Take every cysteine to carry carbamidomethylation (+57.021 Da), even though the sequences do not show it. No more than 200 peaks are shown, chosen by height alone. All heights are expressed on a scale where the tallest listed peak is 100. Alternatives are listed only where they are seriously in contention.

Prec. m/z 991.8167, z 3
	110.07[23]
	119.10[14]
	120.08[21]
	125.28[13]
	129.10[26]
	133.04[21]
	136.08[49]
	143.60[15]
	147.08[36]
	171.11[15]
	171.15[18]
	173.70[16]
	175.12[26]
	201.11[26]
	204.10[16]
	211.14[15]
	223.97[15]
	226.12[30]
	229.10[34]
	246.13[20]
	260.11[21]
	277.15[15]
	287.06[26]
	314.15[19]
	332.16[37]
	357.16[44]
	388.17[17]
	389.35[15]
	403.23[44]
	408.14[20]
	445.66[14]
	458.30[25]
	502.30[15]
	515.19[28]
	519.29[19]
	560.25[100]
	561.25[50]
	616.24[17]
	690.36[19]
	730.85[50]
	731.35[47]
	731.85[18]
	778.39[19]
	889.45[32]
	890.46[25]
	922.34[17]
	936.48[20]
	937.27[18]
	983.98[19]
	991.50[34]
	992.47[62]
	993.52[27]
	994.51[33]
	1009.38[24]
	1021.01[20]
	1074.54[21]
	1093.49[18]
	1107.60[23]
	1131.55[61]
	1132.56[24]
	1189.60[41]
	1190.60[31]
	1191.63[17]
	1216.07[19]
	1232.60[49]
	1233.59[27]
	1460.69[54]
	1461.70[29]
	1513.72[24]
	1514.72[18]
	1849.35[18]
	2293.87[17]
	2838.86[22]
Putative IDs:
1. KTNQAFVFGIYDEPMTGGQCNLVVER	90%
Mods: only the fixed ones
Molecular formula: C130H201N35O41S2
Mass error: +4.1 ppm
Matched intensity: 39%
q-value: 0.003
Order not fixed by the main ion series: K1-A5, V7-F8, I10-E13, P14-M15, G18-Q19, C20-L22, V24-E25
Peaks accounted for: 1131.55 (y10), 1460.69 (y13), 730.85 (y13++), 1232.60 (y11), 136.08 (Imm-Y), 731.35 (y13++ isotope), 403.23 (y3), 889.45 (y7), 1461.70 (y13 isotope), 993.52 (b9), 1233.59 (y11 isotope), 175.12 (y1), 890.46 (y7 isotope), 1513.72 (b13), 1132.56 (y10 isotope), 120.08 (Imm-F), 1074.54 (y9), 133.04 (Imm-C(cam)), 408.14 (internal YDE), 936.48 (b8), 1216.07 (y21++), 690.36 (b6), 314.15 (internal NQA), 731.85 (y13++ 2nd isotope), 1514.72 (b13 isotope), 502.30 (y4)

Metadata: Experimental condition: organism: Brassica napus; material: rapeseed protein isolate; extract: alkaline extraction, acid precipitation, soluble at pH 7.2, ultrafiltration 3 kDa. Digestion: trypsin. Measured on Orbitrap Exploris 480 (HCD).